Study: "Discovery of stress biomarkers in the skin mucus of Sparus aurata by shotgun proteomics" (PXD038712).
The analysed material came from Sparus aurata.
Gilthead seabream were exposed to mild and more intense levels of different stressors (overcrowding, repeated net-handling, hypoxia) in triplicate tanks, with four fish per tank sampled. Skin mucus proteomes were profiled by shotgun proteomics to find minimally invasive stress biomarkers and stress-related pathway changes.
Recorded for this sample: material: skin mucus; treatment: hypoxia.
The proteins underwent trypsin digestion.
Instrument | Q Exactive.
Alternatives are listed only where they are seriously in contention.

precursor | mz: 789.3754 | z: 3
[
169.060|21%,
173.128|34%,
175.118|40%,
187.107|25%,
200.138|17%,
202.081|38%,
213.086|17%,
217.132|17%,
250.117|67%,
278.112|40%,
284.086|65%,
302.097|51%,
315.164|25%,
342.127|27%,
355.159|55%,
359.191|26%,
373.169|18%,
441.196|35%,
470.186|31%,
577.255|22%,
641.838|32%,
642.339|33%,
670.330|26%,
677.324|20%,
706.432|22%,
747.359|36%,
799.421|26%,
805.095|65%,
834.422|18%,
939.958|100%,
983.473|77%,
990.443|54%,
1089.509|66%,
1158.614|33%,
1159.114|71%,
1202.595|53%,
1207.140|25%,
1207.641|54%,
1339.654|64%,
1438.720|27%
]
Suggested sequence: EGDVSPDEVVHLVNEGLSEGER
Match probability: 99%
Modified residues: none; Elemental formula: C98H156N28O40; Monoisotopic mass: 2365.1034 Da; Mass error: +0.4 ppm; Intensity explained: 54%; Bond coverage: 11 of 21; Source protein: Adenosine deaminase (ADA, A0A671UZQ4); Species: Sparus aurata; Order not fixed by the main ion series: E1-D3, P6-V9, N14-E15, G16-L17, S18-E21
What each peak is:
| m/z | ion |
|---|---|
| 175.118 | y1 |
| 577.255 | y5 |
| 747.359 | y7 |
| 990.443 | y9 |
| 1089.509 | y10 |
| 1202.595 | y11 |
| 1339.654 | y12 |
| 670.330 | y12^2 |
| 1438.720 | y13 |
| 939.958 | y17^2 |
| 983.473 | y18^2 |
| 302.097 | b3 |
| 169.060 | b2-18 |
| 284.086 | b3-18 |
| 470.186 | b5-18 |
| 187.107 | internal VS |
| 213.086 | internal PD |
| 342.127 | internal PDE |
| 441.196 | internal PDEV |
| 677.324 | internal PDEVVH |